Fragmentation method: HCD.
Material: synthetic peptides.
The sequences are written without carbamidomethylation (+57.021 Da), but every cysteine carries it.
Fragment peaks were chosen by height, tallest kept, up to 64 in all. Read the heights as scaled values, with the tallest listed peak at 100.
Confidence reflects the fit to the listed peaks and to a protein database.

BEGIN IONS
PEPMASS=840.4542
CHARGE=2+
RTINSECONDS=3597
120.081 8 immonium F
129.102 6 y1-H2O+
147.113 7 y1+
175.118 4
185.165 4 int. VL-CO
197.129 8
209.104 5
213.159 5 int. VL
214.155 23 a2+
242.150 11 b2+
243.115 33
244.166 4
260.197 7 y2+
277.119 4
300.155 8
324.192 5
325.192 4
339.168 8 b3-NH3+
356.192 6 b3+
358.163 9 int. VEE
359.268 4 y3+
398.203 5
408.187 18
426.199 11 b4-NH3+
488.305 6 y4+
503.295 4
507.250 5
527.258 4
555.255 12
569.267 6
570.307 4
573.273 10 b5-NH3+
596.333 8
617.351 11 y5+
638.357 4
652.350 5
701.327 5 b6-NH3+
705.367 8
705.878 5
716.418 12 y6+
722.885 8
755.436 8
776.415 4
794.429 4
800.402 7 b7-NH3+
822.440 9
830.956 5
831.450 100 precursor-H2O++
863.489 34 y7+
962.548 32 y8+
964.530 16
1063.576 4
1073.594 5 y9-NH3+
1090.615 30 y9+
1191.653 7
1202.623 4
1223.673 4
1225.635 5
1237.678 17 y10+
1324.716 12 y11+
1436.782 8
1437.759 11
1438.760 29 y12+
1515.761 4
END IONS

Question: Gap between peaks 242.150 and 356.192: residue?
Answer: The spacing comes out at 114.042. That corresponds to asparagine (N), residue mass 114.043.

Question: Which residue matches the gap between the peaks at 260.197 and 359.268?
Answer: Here the gap is 99.071, a match for valine (V) with its residue mass of 99.068.

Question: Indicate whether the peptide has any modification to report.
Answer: Nope.

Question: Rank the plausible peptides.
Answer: QINSFQVFVEEVLK, probability 0.99